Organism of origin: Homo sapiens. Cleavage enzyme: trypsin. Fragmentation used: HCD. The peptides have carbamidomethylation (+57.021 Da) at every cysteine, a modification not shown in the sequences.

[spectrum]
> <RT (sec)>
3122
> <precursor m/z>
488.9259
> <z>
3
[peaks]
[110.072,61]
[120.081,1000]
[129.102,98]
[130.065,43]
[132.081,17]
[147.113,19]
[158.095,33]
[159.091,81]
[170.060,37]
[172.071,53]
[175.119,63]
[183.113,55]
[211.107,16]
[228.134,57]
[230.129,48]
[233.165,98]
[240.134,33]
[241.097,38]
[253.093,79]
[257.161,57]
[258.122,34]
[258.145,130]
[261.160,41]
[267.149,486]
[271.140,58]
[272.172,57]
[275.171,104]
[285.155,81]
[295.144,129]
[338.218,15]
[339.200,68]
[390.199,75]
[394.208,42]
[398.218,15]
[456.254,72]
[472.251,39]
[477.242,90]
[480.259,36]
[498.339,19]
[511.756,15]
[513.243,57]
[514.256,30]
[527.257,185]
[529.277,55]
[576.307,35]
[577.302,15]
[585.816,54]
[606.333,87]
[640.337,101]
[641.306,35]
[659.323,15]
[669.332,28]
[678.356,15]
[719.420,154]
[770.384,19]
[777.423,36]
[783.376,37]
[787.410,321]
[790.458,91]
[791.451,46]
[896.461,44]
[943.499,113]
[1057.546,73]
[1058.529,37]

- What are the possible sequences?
  FFLNGVFIHDQK
P(correct): 99%
Other candidates: none

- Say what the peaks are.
  110.07 is imm H; 120.08 is imm F; 129.10 is y1-H2O; 147.11 is y1; 172.07 is internal-NG; 228.13 is internal-LN; 233.17 is internal-FL-CO; 253.09 is internal-HD; 257.16 is y2-H2O; 258.15 is y2-NH3; 261.16 is internal-FL; 267.15 is a2; 271.14 is internal-NGV; 275.17 is y2; 285.16 is internal-LNG; 295.14 is b2; 390.20 is y3; 394.21 is y6(2+); 398.22 is internal-FIH; 472.25 is y8(2+); 513.24 is internal-FIHD; 527.26 is y4; 529.28 is y9(2+); 577.30 is y10-NH3(2+); 585.82 is y10(2+); 640.34 is y5; 678.36 is b6; 770.38 is y6-NH3; 787.41 is y6; 943.50 is y8; 1057.55 is y9

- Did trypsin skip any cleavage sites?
  Zero missed sites.

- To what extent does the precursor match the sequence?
  The error is -0.2 ppm relative to the theoretical m/z of 488.9260.

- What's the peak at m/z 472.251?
  The ion at m/z 472.251 is y8(2+), corresponding to the last 8 residues (GVFIHDQK), charge 2+.

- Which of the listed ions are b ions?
  b2 and b6.